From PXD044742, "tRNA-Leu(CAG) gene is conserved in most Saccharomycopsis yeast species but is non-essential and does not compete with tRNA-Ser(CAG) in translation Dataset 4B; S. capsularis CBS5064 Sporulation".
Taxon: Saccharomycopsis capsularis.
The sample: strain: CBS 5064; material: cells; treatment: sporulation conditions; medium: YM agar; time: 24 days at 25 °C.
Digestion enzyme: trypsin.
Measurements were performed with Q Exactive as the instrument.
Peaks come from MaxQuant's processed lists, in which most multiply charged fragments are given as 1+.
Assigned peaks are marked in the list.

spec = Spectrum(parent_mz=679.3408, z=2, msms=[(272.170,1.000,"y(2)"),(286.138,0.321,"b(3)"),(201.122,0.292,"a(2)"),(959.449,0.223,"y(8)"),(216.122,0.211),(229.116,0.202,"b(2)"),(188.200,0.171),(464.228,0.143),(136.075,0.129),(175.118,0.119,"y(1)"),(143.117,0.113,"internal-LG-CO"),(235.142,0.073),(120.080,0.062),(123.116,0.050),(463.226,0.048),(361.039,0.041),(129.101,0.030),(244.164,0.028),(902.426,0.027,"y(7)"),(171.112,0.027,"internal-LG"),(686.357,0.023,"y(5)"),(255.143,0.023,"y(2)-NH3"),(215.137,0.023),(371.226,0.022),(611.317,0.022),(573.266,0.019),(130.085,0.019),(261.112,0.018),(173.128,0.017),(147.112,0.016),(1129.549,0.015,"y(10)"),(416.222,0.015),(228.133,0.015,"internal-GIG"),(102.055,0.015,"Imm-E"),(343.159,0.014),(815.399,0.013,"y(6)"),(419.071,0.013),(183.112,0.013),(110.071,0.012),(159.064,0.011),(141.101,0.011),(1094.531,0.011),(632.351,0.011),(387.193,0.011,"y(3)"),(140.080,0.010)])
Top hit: DLGIGSELWDPR
Conf.: very high
Not ruled out: n/a
Modifications: none
Molecular formula: C60H92N16O20
Calculated monoisotopic mass: 1356.6674 Da
Error: -0.2 ppm
Backbone bonds with an ion: 9 of 11
Residues whose order the peaks leave open: D1-L2, L8-W9